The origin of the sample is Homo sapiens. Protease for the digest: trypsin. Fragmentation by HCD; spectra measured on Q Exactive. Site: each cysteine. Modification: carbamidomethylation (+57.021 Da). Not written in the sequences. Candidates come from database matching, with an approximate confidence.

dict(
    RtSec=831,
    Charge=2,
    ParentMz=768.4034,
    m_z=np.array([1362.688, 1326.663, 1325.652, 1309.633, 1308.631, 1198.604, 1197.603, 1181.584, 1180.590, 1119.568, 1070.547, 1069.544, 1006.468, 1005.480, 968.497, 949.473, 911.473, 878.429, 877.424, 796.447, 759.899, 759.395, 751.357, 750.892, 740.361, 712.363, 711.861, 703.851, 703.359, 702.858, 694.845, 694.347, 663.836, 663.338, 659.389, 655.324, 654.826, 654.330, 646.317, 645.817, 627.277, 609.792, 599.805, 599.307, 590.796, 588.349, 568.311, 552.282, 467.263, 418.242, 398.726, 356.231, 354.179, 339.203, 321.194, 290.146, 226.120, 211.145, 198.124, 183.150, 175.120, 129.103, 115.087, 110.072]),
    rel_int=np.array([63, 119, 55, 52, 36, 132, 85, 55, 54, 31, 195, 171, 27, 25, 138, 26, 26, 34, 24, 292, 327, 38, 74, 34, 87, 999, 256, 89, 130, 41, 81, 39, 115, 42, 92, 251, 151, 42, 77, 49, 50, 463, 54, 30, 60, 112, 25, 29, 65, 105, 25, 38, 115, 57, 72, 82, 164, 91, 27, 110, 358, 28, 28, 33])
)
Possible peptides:
  LPQQTGDHAGIKDR (near certain)
Mods: none
Calculated mass: 1534.7852 Da
Mass error: +4.6 ppm
Cleavages seen: 13 of 13
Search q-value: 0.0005
Source protein: Stimulator of interferon genes protein (STING1, Q86WV6)
Residues: 225-238
Protein's organism: Homo sapiens
Precursor neutral mass: 1534.792 Da
Labelled peaks:
- 110.072: imm. H
- 175.120: y1
- 183.150: a2
- 198.124: int PQ-CO
- 211.145: b2
- 226.120: int PQ
- 290.146: y2
- 321.194: b3-H2O
- 339.203: b3
- 354.179: int PQQ
- 398.726: y7²⁺
- 418.242: y3
- 467.263: b4
- 568.311: b5
- 588.349: y5
- 590.796: y11-NH3²⁺
- 599.307: y11²⁺
- 627.277: int PQQTGD
- 654.330: y12-H2O²⁺
- 654.826: y12-NH3²⁺
- 659.389: y6
- 663.338: y12²⁺
- 702.858: y13-H2O²⁺
- 711.861: y13²⁺
- 712.363: a7
- 740.361: b7
- 759.395: precursor-H2O²⁺
- 796.447: y7
- 877.424: b8
- 911.473: y8
- 968.497: y9
- 1005.480: b10
- 1069.544: y10
- 1070.547: y10 M+1
- 1197.603: y11
- 1308.631: y12-NH3
- 1309.633: y12-NH3 M+1
- 1325.652: y12